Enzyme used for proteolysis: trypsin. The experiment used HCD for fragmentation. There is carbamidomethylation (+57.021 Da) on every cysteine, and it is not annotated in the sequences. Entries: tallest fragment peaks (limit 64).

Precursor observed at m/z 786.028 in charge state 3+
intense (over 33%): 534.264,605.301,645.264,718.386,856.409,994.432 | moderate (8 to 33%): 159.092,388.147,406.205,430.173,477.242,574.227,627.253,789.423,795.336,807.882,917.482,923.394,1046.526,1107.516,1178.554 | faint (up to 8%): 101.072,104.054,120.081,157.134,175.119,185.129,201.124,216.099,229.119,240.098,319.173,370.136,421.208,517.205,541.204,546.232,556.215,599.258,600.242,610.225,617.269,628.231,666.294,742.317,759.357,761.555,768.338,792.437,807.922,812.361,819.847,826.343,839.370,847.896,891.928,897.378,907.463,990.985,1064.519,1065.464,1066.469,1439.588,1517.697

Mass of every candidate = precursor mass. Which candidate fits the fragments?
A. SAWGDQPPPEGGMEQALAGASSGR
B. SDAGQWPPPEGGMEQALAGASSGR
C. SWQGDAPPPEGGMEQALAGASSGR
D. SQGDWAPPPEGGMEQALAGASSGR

SQGDWAPPPEGGMEQALAGASSGR, labeled D. Counting the matched b and y ions gives 20 for A, 19 for B, 21 for C and 23 for D.

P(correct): 99%
Ions assigned:
- 534.264: y6
- 605.301: y7
- 645.264: b6
- 856.409: y18++
- 718.386: y8
- 789.423: y9
- 627.253: b6-H2O
- 807.882: y17++
- 406.205: y4
- 917.482: y10
- 388.147: b4
- 477.242: y5
- 574.227: b5
- 159.092: imm. W
- 430.173: internal GDWA
- 1046.526: y11
- 319.173: y3
- 617.269: a6
- 742.317: b7
- 421.208: internal PPPE
- 759.357: y16++
- 628.231: b6-NH3
- 216.099: b2
- 546.232: a5
- 1066.469: b10 13C
- 185.129: internal AL
- 1065.464: b10
- 175.119: y1
- 1439.588: b14
- 556.215: b5-H2O
- 891.928: y19++
- 1517.697: y16
- 104.054: imm. M
- 157.134: internal AL-CO
- 847.896: y18-NH3++
- 370.136: b4-H2O
- 101.072: imm. Q
- 839.370: b8